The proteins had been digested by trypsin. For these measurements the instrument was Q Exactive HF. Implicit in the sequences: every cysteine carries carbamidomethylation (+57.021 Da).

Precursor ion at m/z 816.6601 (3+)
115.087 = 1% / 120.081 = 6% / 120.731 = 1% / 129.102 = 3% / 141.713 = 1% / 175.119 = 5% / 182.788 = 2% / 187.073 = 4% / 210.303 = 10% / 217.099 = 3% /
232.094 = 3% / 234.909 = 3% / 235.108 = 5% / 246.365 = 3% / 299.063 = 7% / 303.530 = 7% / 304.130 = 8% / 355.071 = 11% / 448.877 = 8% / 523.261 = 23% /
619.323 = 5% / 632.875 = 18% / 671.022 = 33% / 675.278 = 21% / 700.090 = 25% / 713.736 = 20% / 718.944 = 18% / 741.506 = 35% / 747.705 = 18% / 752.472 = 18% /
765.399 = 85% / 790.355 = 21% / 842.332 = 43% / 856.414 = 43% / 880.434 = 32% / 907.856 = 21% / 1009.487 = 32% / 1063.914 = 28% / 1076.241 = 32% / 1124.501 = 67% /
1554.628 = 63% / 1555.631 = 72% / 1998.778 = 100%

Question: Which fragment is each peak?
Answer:
- 1998.778: y18
- 765.399: y7
- 1555.631: y14 iso1
- 1124.501: y10
- 1554.628: y14
- 842.332: y15^2
- 1009.487: y9
- 880.434: y8
- 1063.914: y20^2
- 523.261: y4
- 304.130: b3-18
- 120.081: imm F
- 175.119: y1
- 235.108: b2
- 187.073: int(GE)
- 217.099: b2-18
- 232.094: int(SSG)

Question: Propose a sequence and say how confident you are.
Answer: {"FSSGAGEEEGDEEDEDGGKGYQR": 0.99}